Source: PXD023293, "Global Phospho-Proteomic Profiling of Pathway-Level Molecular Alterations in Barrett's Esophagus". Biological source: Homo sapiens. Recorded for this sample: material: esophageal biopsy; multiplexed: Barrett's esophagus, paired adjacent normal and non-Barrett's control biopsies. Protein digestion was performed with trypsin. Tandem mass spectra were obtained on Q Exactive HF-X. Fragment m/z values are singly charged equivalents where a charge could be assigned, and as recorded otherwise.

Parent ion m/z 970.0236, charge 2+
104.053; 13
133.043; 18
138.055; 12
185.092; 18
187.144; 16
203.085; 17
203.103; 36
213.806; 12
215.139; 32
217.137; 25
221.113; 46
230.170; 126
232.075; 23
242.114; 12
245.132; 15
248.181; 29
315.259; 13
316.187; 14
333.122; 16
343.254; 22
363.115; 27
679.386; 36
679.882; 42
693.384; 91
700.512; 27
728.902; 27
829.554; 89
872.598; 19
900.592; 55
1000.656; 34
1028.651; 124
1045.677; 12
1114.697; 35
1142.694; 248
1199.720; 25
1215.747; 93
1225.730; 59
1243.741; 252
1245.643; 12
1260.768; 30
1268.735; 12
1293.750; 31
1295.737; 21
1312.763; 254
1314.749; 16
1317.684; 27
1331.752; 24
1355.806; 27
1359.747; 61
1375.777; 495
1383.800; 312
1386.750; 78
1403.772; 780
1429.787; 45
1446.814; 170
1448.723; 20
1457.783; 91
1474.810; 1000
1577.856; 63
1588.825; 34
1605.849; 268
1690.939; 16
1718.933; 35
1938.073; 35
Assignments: y2 +TT 221.113; b1 +[TMT6plex]-L 343.254; b2 +K[TMT6plex] 700.512; b3 +E 829.554; b4 +A 900.592; b5 +Q 1028.651; b6 +N 1142.694; b7 +T 1243.741; b8 +C[Carbamidomethyl] 1403.772; b9 +A 1474.810; b10 +M 1605.849; b11 +L 1718.933; y2-H2O 203.103; y3-H2O 316.187; b7-H2O 1225.730; b8-NH3 1386.750; b8-H2O 2+ 693.384; b9-NH3 1457.783; b9-H2O 2+ 728.902; b10-NH3 1588.825; a1 315.259; a4 872.598; a5 1000.656; a6 1114.697; a7 1215.747; a8 1375.777; a9 1446.814; a10 1577.856; a11 1690.939; int(LT-CO) 187.144; int(AM) 203.085; int(LT) 215.139; int(ML-CO) 217.137; int(C[Carbamidomethyl]A) 232.075; int(ML) 245.132; int(TC[Carbamidomethyl]A) 333.122; int(C[Carbamidomethyl]AM) 363.115; Imm-M 104.053; Imm-C(cam) 133.043; intact tag 230.170
Proposed sequence: [TMT6plex]-LK[TMT6plex]EAQNTC[Carbamidomethyl]AMLTT
How sure: 99%
Chemical formula: C76[13C]8H145N19[15N]2O26S2; Calculated mass: 1938.0320 Da; Error: +0.3 ppm; Explained intensity: 80%; Backbone bonds with an ion: 11 of 12; Protein match: Dihydrolipoyllysine-residue succinyltransferase component of 2-oxoglutarate dehydrogenase complex, mitochondrial (DLST, P36957); Protein's organism: Homo sapiens; Cleavage: one end was not made by the enzyme